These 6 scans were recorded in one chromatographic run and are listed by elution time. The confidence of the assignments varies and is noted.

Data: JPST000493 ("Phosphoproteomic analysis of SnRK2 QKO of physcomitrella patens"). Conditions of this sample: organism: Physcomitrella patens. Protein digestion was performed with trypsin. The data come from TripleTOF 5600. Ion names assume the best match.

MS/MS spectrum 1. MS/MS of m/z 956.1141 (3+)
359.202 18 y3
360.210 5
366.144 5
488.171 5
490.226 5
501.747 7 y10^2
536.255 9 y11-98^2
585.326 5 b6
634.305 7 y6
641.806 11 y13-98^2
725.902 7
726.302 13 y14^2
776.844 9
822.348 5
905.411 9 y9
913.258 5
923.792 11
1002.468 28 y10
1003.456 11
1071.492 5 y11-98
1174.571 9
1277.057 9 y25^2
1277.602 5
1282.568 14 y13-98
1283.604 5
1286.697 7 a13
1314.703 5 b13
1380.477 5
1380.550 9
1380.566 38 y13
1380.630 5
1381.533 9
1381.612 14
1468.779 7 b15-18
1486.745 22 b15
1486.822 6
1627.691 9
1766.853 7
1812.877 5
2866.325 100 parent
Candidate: ISLPSSKPTSQSTTAPNS[Phospho]PPSSGSMPSR
ID confidence: 0.90
Mods: phosphorylation on S18
Explained intensity: 66%
Bond coverage: 9 of 27

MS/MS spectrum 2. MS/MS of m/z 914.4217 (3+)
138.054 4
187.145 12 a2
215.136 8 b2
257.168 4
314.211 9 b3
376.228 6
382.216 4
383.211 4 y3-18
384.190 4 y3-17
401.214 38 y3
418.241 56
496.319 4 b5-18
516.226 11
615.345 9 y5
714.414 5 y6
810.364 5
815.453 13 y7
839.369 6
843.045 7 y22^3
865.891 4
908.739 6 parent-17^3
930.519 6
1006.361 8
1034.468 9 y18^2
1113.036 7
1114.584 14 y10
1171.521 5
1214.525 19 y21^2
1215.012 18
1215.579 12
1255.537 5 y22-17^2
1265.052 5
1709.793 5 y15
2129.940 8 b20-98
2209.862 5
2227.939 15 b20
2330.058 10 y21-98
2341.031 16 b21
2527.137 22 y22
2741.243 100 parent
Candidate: TIVSLC[Carbamidomethyl]NEDSNARS[Phospho]PSDTVTIPER
ID confidence: 0.75
Other contenders: TIVSLC[Carbamidomethyl]NEDS[Phospho]NARSPSDTVTIPER 0.10
Positional isomers that this scan does not fully resolve.

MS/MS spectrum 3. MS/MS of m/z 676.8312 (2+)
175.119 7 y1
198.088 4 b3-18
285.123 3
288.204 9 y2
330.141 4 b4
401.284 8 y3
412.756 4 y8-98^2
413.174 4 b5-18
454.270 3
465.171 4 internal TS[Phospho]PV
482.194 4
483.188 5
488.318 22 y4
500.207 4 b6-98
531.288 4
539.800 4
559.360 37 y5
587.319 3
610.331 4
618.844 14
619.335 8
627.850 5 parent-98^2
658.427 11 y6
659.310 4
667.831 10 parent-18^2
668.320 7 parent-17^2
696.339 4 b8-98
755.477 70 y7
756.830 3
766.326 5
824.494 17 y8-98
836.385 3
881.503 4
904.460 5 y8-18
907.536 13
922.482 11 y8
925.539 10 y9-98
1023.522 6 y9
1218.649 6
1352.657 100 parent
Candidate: ASGNTS[Phospho]PVASLLR
ID confidence: 0.99
Mods: phosphorylation on S6
Explained intensity: 80%
Bond coverage: 9 of 12

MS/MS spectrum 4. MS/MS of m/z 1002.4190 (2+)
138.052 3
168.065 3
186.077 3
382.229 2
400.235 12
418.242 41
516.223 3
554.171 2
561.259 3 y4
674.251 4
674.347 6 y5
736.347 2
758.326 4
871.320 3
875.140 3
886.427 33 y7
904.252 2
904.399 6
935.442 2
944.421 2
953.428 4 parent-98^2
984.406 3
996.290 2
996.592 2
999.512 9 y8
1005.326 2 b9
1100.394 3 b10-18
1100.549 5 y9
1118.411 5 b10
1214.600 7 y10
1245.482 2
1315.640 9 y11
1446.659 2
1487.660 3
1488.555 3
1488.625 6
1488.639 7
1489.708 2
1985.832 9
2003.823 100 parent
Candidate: S[Phospho]SSDTMTNTLPDLQEER
ID confidence: 0.35
Other contenders: SSSDT[Phospho]MTNTLPDLQEER 0.35; SSS[Phospho]DTMTNTLPDLQEER 0.10; SS[Phospho]SDTMTNTLPDLQEER 0.05
Positional isomers that this scan does not fully resolve.

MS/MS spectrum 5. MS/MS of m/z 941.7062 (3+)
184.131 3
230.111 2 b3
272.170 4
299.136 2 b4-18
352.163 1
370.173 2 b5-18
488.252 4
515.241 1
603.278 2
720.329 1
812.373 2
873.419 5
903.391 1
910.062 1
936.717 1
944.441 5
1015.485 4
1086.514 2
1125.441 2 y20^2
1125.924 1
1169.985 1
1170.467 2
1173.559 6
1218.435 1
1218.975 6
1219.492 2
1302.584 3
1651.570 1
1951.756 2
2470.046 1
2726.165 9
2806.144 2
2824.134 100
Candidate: SAASAGETSDEAQVESDGEKEDSDNS[Phospho]K
ID confidence: 0.20
Other contenders: SAASAGETSDEAQVESDGEKEDS[Phospho]DNSK 0.15; SAASAGETSDEAQVES[Phospho]DGEKEDSDNSK 0.10; SAASAGETS[Phospho]DEAQVESDGEKEDSDNSK 0.05
Positional isomers that this scan does not fully resolve.

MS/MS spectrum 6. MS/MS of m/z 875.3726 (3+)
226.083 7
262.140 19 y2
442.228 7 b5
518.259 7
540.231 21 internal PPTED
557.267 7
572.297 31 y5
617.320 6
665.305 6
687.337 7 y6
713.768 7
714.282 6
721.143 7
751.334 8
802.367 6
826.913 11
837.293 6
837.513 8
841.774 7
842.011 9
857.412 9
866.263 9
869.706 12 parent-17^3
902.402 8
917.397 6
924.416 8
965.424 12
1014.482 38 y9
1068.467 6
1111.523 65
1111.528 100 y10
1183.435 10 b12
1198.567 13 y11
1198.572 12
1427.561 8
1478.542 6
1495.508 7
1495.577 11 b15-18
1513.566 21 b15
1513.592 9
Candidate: VIGGDS[Phospho]ATSADENESPPTEDPNVDK
ID confidence: 0.35
Other contenders: VIGGDSATS[Phospho]ADENESPPTEDPNVDK 0.30; VIGGDSAT[Phospho]SADENESPPTEDPNVDK 0.20
Positional isomers that this scan does not fully resolve.